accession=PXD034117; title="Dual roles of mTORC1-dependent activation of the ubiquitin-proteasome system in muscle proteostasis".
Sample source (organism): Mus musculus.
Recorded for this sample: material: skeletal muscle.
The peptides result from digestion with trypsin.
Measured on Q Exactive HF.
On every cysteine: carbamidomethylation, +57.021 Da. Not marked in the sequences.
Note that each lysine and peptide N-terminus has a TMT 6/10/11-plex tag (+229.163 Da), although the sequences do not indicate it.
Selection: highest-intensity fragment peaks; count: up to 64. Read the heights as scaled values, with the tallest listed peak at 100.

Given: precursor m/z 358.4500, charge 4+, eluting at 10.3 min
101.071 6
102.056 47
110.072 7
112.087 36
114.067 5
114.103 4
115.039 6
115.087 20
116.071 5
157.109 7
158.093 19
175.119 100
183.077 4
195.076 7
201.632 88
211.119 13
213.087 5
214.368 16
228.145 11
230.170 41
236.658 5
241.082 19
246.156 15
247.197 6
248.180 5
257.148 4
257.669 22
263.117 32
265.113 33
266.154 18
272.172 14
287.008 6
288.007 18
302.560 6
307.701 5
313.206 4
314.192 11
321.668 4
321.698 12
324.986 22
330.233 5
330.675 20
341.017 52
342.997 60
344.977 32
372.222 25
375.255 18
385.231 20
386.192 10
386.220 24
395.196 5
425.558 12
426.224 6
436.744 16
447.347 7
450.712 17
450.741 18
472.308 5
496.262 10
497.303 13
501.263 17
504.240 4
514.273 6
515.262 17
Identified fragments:
y1 +R 175.119
y3^2 +AR 201.632
y4^2 +E 266.154
y5^2 +E 330.675
y6^2 +E 395.196
b2^2 +QR 257.669
b3^2 +Q 321.698
b4^2 +E 386.220
b5^2 +E 450.741
b6^2 +E 515.262
y1-H2O 157.109
y1-NH3 158.093
y2-NH3 314.192
y3-NH3 385.231
y4-NH3 514.273
y4-H2O^2 257.148
y5-H2O^2 321.668
y6-H2O^2 386.192
y7-NH3^2 450.712
b2-NH3 497.303
a1 330.233
imm(Q) 101.071
imm(E) 102.056
imm(R-NH3) 112.087
cleaved tag 230.170
Ranked matches: {"QRQEEEARR": "confident, 99%"}
Mods: only the fixed ones; Elemental formula: C54[13C]4H100N21[15N]O20; Calculated monoisotopic mass: 1429.7589 Da; Mass error: +8.4 ppm; Share of listed intensity explained: 51%; Cleavages seen: 6 of 8; Protein's organism: Mus musculus; Residues whose order the peaks leave open: Q1-R2, A7-R8